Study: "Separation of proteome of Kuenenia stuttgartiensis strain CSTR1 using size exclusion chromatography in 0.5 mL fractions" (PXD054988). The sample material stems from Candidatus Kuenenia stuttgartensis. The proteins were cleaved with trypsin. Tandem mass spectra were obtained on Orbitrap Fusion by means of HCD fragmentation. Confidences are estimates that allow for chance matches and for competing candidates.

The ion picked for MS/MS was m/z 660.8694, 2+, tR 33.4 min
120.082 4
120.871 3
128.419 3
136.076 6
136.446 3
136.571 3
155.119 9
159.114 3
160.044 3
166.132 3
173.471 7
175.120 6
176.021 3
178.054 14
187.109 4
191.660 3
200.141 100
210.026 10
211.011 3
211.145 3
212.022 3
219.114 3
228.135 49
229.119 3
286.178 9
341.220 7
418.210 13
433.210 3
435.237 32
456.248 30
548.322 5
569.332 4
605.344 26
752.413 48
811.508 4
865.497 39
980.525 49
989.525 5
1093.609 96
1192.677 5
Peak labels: 175.120 is y1, 435.237 is y3, 548.322 is y4, 605.344 is y5, 752.413 is y6, 865.497 is y7, 980.525 is y8, 1093.609 is y9, 1192.677 is y10, 228.135 is b2, 341.220 is b3, 456.248 is b4, 569.332 is b5, 418.210 is y3-NH3, 200.141 is a2, 211.145 is internal IP, 229.119 is internal LD, 433.210 is internal DIFG, 120.082 is imm F, 136.076 is imm Y
Peptide: [Carbamidomethyl]-AVLDIFGIPYR
ID confidence: probable
Other candidates: none close
Elemental formula: C63H97N15O16
Precursor error: +0.4 ppm
Explained intensity: 84%
Bond coverage: 9 of 10
Taxon: Kuenenia stuttgartiensis